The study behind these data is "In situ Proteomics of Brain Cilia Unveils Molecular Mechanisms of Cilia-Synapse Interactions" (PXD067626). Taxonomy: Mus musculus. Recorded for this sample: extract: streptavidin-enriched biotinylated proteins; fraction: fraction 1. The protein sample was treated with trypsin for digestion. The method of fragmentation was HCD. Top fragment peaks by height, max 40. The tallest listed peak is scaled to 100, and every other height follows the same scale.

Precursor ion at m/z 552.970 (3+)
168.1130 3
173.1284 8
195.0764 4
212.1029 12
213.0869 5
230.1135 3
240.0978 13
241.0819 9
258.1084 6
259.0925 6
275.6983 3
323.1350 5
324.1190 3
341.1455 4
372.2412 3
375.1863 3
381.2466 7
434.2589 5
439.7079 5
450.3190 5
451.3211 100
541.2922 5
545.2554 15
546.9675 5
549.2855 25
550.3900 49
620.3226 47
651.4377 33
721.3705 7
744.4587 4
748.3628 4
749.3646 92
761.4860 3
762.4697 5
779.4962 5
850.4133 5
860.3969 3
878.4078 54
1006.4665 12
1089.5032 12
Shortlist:
  (tmtpro)-EDAEEQTVK(tmtpro) (prob. 99%)
Modified residues: a TMTpro tag on the N-terminus and a TMTpro tag on K9 | Chemical formula: C58[13C]14H119N13[15N]4O26 | Monoisotopic mass: 1655.8863 Da | Protein: Microtubule-associated protein 1A (Map1a, Q9QYR6) | Taxon: Mus musculus | Precursor neutral mass: 1655.888 Da | Residues whose order the peaks leave open: none
Peaks accounted for:
  212.1029 internal-QT-H2O
  230.1135 internal-QT
  240.0978 internal-EQ-H2O
  241.0819 internal-EE-H2O
  258.1084 internal-EQ
  259.0925 internal-EE
  275.6983 y2(2+)
  381.2466 y4-H2O(2+)
  434.2589 b1
  451.3211 y1
  546.9675 prec-H2O(3+)
  549.2855 b2
  550.3900 y2
  620.3226 b3
  651.4377 y3
  721.3705 a4
  749.3646 b4
  761.4860 y4-H2O
  762.4697 y4-NH3
  779.4962 y4
  850.4133 a5
  860.3969 b5-H2O
  878.4078 b5
  1006.4665 b6
  1089.5032 b7-H2O